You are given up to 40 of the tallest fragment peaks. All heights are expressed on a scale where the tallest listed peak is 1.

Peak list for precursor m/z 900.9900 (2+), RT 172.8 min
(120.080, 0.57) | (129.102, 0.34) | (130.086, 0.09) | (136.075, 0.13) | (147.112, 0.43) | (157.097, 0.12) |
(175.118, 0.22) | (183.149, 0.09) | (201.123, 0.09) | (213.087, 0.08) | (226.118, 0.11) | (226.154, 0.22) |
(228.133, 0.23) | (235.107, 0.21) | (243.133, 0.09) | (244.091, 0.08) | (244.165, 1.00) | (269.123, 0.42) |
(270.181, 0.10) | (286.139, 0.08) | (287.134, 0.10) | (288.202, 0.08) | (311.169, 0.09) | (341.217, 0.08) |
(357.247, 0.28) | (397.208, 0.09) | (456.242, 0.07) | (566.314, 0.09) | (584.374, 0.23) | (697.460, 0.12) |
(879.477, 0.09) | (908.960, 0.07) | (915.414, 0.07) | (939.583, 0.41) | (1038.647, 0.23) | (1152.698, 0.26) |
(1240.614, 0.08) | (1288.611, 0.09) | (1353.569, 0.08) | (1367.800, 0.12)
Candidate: [+43.0058]-VGSFSQNVELLNLLPK - very high
Formula: C81H133N21O25
Theoretical neutral mass: 1799.9781 Da
Precursor error: -7.0 ppm
Share of listed intensity explained: 73%
Protein match: Caspase-2 (CASP2, P42575)
Organism: Homo sapiens
Neutral mass: 1799.965 Da
Order not fixed by the main ion series: V1-S3, F4-Q6, E9-L10, N12-L13
Identified fragments:
- 147.112: y1
- 244.165: y2
- 357.247: y3
- 584.374: y5
- 697.460: y6
- 939.583: y8
- 1038.647: y9
- 1152.698: y10
- 287.134: b3
- 129.102: y1-H2O
- 130.086: y1-NH3
- 226.154: y2-H2O
- 269.123: b3-H2O
- 228.133: int LN
- 235.107: int SF
- 243.133: int EL
- 341.217: int LLN
- 456.242: int NVEL
- 120.080: F immonium

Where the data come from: Derived from Homo sapiens. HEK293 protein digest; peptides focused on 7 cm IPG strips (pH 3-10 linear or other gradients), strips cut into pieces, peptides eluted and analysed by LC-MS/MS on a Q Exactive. Experimental condition: run type: fraction series; strain: HEK293; material: cells; dose: 1 mg peptide; fraction: 01. The digesting enzyme was trypsin. Ions fragmented via HCD.